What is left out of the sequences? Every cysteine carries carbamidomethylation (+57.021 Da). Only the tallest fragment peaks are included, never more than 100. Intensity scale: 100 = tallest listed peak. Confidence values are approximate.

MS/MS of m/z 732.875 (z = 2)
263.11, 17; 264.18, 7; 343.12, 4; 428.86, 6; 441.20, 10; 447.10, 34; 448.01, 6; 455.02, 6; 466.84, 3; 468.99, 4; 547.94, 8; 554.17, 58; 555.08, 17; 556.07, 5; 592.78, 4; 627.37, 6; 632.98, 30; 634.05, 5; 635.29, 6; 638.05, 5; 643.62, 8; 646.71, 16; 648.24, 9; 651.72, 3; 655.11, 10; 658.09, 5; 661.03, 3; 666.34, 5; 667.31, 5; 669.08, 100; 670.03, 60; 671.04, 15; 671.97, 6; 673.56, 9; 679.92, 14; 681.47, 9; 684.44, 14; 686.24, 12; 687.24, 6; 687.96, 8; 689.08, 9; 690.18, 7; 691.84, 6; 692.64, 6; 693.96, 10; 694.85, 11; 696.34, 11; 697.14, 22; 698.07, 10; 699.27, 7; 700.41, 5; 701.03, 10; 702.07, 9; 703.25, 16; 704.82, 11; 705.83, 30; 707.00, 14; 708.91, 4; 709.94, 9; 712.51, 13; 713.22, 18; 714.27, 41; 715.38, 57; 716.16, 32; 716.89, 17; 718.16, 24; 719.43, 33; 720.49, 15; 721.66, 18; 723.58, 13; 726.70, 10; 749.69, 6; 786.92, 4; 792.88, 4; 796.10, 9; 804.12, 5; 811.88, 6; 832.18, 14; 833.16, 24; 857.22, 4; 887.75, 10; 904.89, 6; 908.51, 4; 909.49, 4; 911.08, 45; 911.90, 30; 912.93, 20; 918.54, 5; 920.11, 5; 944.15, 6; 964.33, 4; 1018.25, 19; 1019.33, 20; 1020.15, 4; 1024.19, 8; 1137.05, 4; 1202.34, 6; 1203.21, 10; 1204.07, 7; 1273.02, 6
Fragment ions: 263.11 y2 +PF, 447.10 y4 +PS, 632.98 y5 +W, 796.10 y6 +Y, 911.08 y7 +D, 1024.19 y8 +L, 441.20 b4, 554.17 b5 +L, 669.08 b6 +D, 832.18 b7 +Y, 1018.25 b8 +W, 1202.34 b10 +PS, 723.58 precursor-H2O++, 448.01 y4 13C, 555.08 b5 13C, 634.05 y5 13C, 911.90 y7 13C
Proposed sequence: EVVLLDYWPSPF (prob. 90%)
Modifications: none | Calculated monoisotopic mass: 1463.7337 Da | Intensity explained: 31% | Observed mass: 1463.735 Da | Order taken from the database: E1-L4, P9-S10, P11-F12

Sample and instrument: Digestion was done with trypsin. Spectra were acquired by CID fragmentation. Low-resolution MS/MS; allow 0.5 m/z on fragment masses.